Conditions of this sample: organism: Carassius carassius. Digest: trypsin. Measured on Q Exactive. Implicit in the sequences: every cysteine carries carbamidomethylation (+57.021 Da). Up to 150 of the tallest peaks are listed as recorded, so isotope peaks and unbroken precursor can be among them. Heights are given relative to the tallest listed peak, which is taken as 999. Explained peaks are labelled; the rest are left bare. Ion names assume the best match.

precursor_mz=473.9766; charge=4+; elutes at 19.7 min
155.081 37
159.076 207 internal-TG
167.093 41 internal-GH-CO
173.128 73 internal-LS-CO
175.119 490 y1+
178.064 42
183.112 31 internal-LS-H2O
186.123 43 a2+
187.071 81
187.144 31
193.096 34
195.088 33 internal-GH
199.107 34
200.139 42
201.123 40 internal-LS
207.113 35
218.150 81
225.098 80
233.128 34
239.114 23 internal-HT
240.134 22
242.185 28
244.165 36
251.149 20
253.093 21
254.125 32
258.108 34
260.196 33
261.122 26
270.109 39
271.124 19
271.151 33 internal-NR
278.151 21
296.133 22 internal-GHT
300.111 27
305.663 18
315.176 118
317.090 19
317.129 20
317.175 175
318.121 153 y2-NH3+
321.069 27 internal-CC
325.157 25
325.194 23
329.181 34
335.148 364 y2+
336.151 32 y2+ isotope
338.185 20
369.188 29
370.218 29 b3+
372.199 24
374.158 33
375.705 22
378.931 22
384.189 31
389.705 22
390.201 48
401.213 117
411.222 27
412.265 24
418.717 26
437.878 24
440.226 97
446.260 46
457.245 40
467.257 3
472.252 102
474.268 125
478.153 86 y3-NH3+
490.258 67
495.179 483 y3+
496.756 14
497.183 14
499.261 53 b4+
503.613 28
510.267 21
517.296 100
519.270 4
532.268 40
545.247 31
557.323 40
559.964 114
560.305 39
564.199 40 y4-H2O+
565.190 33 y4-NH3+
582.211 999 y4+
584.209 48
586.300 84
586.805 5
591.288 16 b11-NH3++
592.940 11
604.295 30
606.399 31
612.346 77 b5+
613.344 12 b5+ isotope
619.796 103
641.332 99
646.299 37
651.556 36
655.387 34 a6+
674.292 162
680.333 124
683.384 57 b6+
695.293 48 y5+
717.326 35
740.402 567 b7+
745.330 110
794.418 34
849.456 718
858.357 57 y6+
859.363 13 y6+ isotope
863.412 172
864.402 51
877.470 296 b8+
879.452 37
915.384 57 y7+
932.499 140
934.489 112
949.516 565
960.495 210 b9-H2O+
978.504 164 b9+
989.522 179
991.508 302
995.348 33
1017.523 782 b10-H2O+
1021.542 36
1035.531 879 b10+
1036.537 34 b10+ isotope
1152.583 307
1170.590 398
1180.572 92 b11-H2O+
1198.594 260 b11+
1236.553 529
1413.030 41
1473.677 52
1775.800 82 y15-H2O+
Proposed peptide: VNRELAGHTGYLSCCR
Reliability: 0.99
Modified residues: only the fixed ones | Elemental formula: C77H125N27O25S2 | Monoisotopic mass: 1891.8781 Da | Precursor mass error: -0.4 ppm | Intensity explained: 49% | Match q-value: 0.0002 | Neutral mass: 1891.877 Da | Residues whose order the peaks leave open: V1-R3